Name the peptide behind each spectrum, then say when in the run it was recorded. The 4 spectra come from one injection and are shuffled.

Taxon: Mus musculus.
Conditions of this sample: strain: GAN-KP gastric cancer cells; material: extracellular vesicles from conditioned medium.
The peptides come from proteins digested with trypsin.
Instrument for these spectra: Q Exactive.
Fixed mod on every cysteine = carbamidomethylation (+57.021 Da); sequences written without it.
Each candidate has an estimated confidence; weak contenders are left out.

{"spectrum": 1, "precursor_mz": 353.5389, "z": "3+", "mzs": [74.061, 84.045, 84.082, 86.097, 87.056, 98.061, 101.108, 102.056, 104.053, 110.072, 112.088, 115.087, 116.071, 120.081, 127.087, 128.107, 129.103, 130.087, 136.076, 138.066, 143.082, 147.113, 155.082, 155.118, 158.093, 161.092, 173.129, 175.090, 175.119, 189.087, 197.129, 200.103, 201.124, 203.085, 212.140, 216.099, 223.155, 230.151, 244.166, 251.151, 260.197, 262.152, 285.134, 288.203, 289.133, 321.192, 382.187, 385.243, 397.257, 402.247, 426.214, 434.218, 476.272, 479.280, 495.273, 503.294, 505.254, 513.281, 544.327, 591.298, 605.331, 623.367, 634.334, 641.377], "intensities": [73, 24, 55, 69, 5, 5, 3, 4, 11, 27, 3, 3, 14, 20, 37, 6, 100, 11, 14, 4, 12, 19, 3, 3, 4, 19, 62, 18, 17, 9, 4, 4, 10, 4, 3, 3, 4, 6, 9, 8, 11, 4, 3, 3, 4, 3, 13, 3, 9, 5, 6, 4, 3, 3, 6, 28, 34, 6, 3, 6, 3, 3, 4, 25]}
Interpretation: TSTKAHSAKK, confident, 98%
Labelled peaks: [(74.061, "y1++"), (84.082, "immonium K-NH3"), (101.108, "immonium K"), (110.072, "immonium H"), (129.103, "y1-H2O"), (130.087, "y1-NH3"), (147.113, "y1"), (161.092, "a2"), (189.087, "b2"), (321.192, "y6++"), (385.243, "y7++"), (479.280, "y9++"), (623.367, "y6-H2O"), (641.377, "y6")]
Retention time: 9.1 min

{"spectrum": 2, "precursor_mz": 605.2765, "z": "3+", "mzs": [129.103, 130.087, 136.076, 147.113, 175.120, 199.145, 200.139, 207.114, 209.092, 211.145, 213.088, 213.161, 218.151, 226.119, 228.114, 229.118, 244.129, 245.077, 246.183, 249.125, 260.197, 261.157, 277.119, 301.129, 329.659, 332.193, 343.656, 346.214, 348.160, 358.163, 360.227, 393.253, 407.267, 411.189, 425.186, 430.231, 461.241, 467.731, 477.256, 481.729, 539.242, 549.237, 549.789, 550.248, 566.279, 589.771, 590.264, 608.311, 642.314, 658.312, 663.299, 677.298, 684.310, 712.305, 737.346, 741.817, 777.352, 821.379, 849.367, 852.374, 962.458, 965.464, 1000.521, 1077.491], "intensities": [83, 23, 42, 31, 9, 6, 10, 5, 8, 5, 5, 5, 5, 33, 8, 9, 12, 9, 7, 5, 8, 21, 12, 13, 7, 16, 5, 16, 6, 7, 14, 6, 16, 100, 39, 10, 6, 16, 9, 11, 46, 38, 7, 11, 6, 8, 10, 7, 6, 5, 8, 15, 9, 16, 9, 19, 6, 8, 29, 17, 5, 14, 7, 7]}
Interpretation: YGGRDYHLDEFEANK, confident, 99%
Labelled peaks: [(129.103, "y1-H2O"), (130.087, "y1-NH3"), (136.076, "immonium Y"), (147.113, "y1"), (229.118, "internal LD"), (244.129, "y2-NH3"), (245.077, "internal DE"), (249.125, "internal EF-CO"), (261.157, "y2"), (277.119, "internal EF"), (301.129, "internal YH"), (332.193, "y3"), (358.163, "internal LDE"), (425.186, "b7++"), (461.241, "y4"), (481.729, "b8++"), (539.242, "b9++"), (549.237, "b5"), (608.311, "y5"), (677.298, "b11++"), (684.310, "a6"), (712.305, "b6"), (737.346, "y6"), (741.817, "b12++"), (777.352, "b13++"), (849.367, "b7"), (852.374, "y7"), (962.458, "b8"), (965.464, "y8"), (1077.491, "b9")]
Retention time: 21.5 min

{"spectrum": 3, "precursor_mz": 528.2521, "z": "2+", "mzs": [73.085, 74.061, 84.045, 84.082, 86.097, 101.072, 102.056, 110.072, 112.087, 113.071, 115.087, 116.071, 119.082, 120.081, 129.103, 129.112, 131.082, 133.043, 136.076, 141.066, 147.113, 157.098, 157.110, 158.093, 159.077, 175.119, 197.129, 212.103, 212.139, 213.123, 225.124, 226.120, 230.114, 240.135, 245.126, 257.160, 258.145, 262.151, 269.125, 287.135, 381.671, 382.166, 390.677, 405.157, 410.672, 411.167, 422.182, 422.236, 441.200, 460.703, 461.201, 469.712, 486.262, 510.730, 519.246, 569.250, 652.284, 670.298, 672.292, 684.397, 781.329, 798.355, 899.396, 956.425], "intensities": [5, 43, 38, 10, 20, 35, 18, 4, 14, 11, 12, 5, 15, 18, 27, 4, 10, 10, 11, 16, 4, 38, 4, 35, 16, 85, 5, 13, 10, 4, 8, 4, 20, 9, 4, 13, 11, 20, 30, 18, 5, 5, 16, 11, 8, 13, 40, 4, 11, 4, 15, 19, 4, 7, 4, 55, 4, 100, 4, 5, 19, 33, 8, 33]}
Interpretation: VGTQTFCSR, confident, 99%
Labelled peaks: [(74.061, "immonium T"), (84.045, "immonium Q-NH3"), (101.072, "immonium Q"), (112.087, "immonium R-NH3"), (120.081, "immonium F"), (129.103, "a2"), (129.112, "immonium R"), (131.082, "internal GT-CO"), (133.043, "immonium C(cam)"), (141.066, "internal GT-H2O"), (157.098, "b2"), (157.110, "y1-H2O"), (158.093, "y1-NH3"), (159.077, "internal GT"), (175.119, "y1"), (212.103, "internal TQ-H2O"), (230.114, "internal TQ"), (240.135, "b3-H2O"), (245.126, "y2-NH3"), (258.145, "b3"), (262.151, "y2"), (269.125, "internal GTQ-H2O"), (287.135, "internal GTQ"), (390.677, "y6-H2O++"), (405.157, "y3-NH3"), (422.182, "y3"), (441.200, "y7-H2O++"), (469.712, "y8-H2O++"), (519.246, "precursor-H2O++"), (569.250, "y4"), (652.284, "y5-H2O"), (670.298, "y5"), (781.329, "y6-NH3"), (798.355, "y6"), (899.396, "y7"), (956.425, "y8")]
Retention time: 10.5 min

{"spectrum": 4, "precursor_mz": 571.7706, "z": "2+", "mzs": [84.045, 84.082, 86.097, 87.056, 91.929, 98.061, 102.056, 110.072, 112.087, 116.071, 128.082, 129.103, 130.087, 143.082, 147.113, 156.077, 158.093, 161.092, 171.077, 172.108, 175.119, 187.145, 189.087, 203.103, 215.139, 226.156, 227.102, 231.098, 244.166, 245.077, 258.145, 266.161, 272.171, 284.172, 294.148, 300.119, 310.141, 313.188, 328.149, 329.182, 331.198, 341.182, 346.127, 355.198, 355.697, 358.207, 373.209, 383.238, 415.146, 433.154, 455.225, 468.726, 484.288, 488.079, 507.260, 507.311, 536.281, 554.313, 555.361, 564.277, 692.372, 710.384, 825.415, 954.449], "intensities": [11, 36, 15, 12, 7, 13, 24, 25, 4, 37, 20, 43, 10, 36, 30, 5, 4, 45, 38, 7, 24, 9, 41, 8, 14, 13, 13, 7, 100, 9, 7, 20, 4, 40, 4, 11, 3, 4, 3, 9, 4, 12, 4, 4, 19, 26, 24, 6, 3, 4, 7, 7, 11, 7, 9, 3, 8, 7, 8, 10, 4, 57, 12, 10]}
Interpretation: STEDPETVHK, confident, 99%
Labelled peaks: [(84.045, "immonium E-H2O"), (84.082, "immonium K-NH3"), (102.056, "immonium E"), (110.072, "immonium H"), (129.103, "y1-H2O"), (130.087, "y1-NH3"), (147.113, "y1"), (161.092, "a2"), (171.077, "b2-H2O"), (189.087, "b2"), (266.161, "y2-H2O"), (284.172, "y2"), (300.119, "b3-H2O"), (310.141, "internal PET-H2O"), (328.149, "internal PET"), (346.127, "internal TED"), (355.697, "y6++"), (383.238, "y3"), (415.146, "b4-H2O"), (433.154, "b4"), (468.726, "y8-H2O++"), (484.288, "y4"), (564.277, "internal PETVH"), (692.372, "y6-H2O"), (710.384, "y6"), (825.415, "y7"), (954.449, "y8")]
Retention time: 5.8 min